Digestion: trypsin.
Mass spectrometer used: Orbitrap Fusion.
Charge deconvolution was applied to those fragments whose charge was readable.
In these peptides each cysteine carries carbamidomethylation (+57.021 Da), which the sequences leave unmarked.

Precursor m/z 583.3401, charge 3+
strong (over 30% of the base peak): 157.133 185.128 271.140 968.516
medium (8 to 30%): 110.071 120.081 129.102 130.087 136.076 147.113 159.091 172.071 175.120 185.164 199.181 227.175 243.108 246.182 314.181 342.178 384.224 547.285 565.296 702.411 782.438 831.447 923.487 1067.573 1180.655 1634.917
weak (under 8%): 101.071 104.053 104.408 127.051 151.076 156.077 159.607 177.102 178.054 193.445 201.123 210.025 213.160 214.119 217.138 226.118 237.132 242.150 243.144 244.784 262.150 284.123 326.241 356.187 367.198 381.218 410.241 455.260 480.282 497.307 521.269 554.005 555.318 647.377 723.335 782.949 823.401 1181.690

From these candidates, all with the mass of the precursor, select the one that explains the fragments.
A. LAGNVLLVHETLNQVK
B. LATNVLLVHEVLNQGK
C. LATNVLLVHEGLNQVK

Which one? A, LAGNVLLVHETLNQVK.

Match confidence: 99%
Assignments:
ion	m/z
y1 +K	147.113
y2 +V	246.182
y6	702.411
y7 +E	831.447
y8 +H	968.516
y9 +V	1067.573
y10 +L	1180.655
y11++ +L	647.377
y14++ +GNV	782.438
y15 +A	1634.917
b2 +LA	185.128
b3 +G	242.150
b4 +N	356.187
b5 +V	455.260
y1-H2O	129.102
y1-NH3	130.087
a2	157.133
int GN	172.071
int VL-CO	185.164
int LL-CO	199.181
int VL	213.160
int NV	214.119
int LL	227.175
int VH	237.132
int NQ	243.108
int GNV	271.140
int VLL	326.241
int NQV	342.178
int GNVL	384.224
immonium Q	101.071
immonium H	110.071